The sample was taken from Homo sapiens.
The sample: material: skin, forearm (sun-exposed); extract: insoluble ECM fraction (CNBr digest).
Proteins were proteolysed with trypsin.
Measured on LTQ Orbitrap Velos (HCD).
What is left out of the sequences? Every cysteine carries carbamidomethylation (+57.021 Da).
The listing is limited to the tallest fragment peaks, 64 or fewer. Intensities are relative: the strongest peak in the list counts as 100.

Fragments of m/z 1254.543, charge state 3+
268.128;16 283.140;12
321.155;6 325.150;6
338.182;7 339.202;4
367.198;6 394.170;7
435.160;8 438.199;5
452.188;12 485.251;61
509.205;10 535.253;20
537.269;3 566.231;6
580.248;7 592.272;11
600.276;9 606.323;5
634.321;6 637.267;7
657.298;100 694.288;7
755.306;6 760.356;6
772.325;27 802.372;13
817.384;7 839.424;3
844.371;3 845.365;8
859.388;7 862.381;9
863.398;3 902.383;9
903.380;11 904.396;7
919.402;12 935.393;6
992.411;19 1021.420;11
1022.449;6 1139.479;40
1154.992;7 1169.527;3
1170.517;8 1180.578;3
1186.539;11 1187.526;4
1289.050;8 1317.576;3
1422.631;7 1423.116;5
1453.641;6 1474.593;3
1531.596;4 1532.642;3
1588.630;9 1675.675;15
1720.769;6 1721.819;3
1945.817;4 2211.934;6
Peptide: GP[+15.9949]QGH[+15.9949]QGPAGP[+15.9949]PGPP[+15.9949]GPP[+15.9949]GPP[+15.9949]GVSGGGYDFGYDGDFYR
Assignment confidence: 0.40
Ion assignments: [(338.182, "y2"), (485.251, "y3"), (600.276, "y4"), (657.298, "y5"), (772.325, "y6"), (935.393, "y7"), (992.411, "y8"), (1139.479, "y9"), (1474.593, "y12"), (1531.596, "y13"), (1588.630, "y14"), (1675.675, "y15"), (1021.420, "y19++"), (2211.934, "y21"), (1154.992, "y22++"), (509.205, "b5"), (637.267, "b6"), (694.288, "b7"), (862.381, "b9"), (919.402, "b10"), (1453.641, "b16"), (1720.769, "b19"), (321.155, "y2-NH3"), (755.306, "y6-NH3"), (844.371, "b9-H2O"), (902.383, "b10-NH3"), (268.128, "GP[+15.9949]P internal"), (283.140, "QGP internal"), (325.150, "GP[+15.9949]PG internal"), (367.198, "PP[+15.9949]GV internal"), (438.199, "P[+15.9949]GPP[+15.9949]G internal"), (452.188, "P[+15.9949]QGH[+15.9949] internal"), (535.253, "P[+15.9949]PGPP[+15.9949]G internal"), (537.269, "P[+15.9949]GPP[+15.9949]GV internal"), (580.248, "P[+15.9949]QGH[+15.9949]Q internal")]